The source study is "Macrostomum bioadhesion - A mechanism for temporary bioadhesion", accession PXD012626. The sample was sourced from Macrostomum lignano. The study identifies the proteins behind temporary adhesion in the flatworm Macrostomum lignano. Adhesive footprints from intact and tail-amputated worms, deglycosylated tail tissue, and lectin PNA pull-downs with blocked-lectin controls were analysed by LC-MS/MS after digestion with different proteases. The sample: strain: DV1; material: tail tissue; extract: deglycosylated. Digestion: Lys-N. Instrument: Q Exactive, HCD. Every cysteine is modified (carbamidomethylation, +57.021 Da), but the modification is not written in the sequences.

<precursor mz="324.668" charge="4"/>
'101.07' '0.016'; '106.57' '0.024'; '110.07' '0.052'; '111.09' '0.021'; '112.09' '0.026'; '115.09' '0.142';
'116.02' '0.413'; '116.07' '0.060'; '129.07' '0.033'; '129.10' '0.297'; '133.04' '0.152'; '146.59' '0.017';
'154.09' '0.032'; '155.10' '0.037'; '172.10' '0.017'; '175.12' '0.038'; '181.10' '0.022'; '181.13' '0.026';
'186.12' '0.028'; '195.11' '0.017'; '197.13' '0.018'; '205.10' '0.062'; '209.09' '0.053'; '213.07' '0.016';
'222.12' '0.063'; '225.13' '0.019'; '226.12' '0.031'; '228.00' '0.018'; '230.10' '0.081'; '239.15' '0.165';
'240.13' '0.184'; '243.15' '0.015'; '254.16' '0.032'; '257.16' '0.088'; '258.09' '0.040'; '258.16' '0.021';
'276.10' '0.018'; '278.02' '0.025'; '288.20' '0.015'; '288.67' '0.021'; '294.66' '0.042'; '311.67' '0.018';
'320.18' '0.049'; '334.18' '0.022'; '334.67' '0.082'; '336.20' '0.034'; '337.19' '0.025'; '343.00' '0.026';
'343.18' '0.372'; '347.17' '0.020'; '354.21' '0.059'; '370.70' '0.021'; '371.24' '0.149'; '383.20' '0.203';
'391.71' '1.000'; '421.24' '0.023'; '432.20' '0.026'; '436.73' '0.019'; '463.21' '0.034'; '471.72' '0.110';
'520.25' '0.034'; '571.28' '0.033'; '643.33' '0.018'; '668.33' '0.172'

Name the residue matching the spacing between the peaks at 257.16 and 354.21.
The spacing of 97.05 matches proline (P), whose residue mass is 97.05.

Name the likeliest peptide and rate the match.
KQPCPPRRCP
Posterior probability: 99%

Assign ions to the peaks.
391.71: y6²⁺, 343.18: y5²⁺, 383.20: y6-NH3²⁺, 240.13: b2-NH3, 668.33: y5-NH3, 239.15: b2-H2O, 133.04: imm(C(cam)), 471.72: y7²⁺, 257.16: b2, 334.67: y5-NH3²⁺, 116.07: y1, 354.21: b3, 294.66: y4²⁺, 258.09: y2-H2O, 520.25: y8²⁺, 336.20: b3-H2O, 463.21: y7-NH3²⁺, 571.28: y4-NH3, 254.16: int. PR, 226.12: int. QP, 432.20: y3, 112.09: imm(R-NH3), 337.19: b3-NH3, 347.17: y8³⁺, 276.10: y2, 195.11: int. PP, 101.07: imm(Q)

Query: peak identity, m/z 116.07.
You are looking at y1 at m/z 116.07, which corresponds to the last residue (P), charge 1+.

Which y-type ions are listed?
y1, y2, y3, y4, y5, y6, y7 and y8.

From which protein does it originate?
VWFA domain-containing protein (A0A1I8JFZ9), residues 1442 to 1451 (other genes whose proteins hold it: 8).